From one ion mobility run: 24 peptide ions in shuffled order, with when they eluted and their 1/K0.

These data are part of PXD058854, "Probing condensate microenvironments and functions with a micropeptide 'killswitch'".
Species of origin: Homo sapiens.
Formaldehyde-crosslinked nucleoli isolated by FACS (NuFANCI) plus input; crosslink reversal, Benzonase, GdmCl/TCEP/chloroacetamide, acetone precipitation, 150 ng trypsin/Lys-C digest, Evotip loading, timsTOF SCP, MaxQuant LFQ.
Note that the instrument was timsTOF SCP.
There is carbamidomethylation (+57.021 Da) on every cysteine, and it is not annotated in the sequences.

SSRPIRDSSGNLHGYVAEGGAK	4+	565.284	16.4	0.930
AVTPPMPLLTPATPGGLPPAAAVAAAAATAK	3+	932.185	60.3	1.232
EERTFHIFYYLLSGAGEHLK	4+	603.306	52.4	0.889
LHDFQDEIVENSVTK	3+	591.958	31.4	0.857
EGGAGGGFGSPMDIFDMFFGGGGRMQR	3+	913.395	63.5	1.099
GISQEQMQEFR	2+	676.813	25.6	0.975
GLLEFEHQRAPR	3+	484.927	25.2	0.806
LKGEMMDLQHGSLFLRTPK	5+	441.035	37.3	0.789
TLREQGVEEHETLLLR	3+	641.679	28.6	0.943
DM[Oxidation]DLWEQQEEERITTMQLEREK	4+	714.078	38.0	0.909
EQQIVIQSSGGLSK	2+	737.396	25.7	1.009
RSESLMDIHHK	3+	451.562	14.1	0.760
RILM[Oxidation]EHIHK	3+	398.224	11.5	0.715
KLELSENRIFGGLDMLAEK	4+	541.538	47.3	0.820
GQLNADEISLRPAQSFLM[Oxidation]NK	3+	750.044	41.8	0.917
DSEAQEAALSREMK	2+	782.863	20.8	1.063
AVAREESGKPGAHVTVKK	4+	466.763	11.0	0.808
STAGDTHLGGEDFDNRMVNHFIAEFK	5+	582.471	45.5	0.893
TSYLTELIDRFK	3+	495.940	52.4	0.778
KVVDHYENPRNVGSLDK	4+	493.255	17.1	0.774
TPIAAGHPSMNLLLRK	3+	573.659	32.7	0.875
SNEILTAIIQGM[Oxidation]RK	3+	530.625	50.0	0.790
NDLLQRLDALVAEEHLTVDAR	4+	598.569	55.5	0.854
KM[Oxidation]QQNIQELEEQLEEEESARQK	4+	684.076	35.5	0.891